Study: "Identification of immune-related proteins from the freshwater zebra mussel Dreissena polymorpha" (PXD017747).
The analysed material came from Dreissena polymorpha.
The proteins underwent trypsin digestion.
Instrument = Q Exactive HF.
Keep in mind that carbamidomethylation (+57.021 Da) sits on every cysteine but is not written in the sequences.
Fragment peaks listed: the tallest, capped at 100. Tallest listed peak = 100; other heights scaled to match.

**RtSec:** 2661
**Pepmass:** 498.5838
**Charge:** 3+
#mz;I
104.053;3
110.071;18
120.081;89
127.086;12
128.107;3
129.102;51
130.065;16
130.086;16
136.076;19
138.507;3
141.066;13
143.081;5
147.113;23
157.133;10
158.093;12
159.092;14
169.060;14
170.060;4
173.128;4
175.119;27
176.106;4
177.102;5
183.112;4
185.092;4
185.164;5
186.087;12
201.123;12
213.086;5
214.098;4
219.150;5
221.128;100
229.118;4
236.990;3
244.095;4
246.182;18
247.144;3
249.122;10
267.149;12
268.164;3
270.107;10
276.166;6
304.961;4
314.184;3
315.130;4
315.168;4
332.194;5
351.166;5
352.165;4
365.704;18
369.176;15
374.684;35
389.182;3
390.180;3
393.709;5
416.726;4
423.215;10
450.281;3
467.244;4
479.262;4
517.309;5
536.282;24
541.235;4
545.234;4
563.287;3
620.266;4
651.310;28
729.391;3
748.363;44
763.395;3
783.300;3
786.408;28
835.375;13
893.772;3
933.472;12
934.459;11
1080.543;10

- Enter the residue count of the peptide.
  The peptide has 13 residues.

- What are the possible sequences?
    ANEVFFGPDRDVK, 99%

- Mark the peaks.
  147.113: y1 +K, 246.182: y2 +V, 517.309: y4 +RD, 729.391: y6 +PD, 786.408: y7 +G, 393.709: y7²⁺, 933.472: y8 +F, 467.244: y8²⁺, 1080.543: y9 +F, 186.087: b2 +AN, 315.130: b3 +E, 129.102: y1-H2O, 130.086: y1-NH3, 169.060: b2-NH3, 158.093: a2, 270.107: internal-GPD, 352.165: internal-FFG, 120.081: Imm-F

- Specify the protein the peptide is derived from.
  Uncharacterized protein (DPMN_044579, A0A9D4HYY8), residues 68 to 80.

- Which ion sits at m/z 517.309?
  Peak at m/z 517.309, assigned y4: the last 4 residues (RDVK), charge 1+.

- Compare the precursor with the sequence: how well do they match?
  Theory gives m/z 498.5843; the error is then -1.0 ppm.